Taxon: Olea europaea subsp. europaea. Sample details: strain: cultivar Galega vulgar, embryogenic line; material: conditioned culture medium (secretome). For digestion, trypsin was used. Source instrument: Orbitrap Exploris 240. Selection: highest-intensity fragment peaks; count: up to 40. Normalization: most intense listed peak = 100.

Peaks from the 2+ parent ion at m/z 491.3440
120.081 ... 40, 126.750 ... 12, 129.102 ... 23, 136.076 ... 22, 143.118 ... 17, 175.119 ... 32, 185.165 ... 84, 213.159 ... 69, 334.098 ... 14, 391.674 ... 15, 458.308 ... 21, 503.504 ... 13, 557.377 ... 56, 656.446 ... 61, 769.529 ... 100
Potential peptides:
* LVIVGVLIR | medium
* LVIVVLAVR | very low
Peak identities for the first candidate: [(175.119, "y1"), (185.165, "a2"), (213.159, "b2"), (557.377, "y5"), (656.446, "y6"), (769.529, "y7")]